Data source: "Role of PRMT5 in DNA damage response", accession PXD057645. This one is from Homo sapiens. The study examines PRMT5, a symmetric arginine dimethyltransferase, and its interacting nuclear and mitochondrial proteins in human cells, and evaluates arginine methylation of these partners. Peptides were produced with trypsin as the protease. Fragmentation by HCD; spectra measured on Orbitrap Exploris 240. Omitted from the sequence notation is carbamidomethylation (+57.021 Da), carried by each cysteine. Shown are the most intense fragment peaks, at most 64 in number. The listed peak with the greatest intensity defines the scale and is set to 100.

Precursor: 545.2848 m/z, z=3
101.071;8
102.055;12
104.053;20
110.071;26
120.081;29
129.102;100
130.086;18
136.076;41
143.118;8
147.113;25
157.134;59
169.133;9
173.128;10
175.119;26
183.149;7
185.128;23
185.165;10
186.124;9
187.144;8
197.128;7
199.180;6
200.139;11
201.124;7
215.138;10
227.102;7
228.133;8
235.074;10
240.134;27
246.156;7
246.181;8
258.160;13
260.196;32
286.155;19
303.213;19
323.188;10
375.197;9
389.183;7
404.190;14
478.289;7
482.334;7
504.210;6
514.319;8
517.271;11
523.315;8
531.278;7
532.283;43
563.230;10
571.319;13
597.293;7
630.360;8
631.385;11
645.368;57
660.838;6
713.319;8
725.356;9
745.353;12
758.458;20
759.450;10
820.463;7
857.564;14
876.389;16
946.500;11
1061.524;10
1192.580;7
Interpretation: AIEKMN[Deamidated]GMLLNDRK (confidence 0.98)
Modifications: deamidation on N6
Formula: C68H120N20O22S2
Monoisotopic mass: 1632.8327 Da
Precursor error: -0.1 ppm
Share of listed intensity explained: 49%
Backbone bonds with an ion: 11 of 13
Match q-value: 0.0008
Annotation: [(102.055, "Imm-E"), (104.053, "Imm-M"), (129.102, "y1-H2O"), (130.086, "y1-NH3"), (147.113, "y1"), (157.134, "a2"), (185.128, "b2"), (303.213, "y2"), (323.188, "y5++"), (389.183, "int. EKM"), (504.210, "int. EKMN[Deamidated]"), (531.278, "y9++"), (532.283, "y4"), (645.368, "y5"), (660.838, "y11++"), (725.356, "y12++"), (745.353, "b7"), (758.458, "y6"), (876.389, "b8"), (946.500, "y8"), (1061.524, "y9"), (1192.580, "y10")]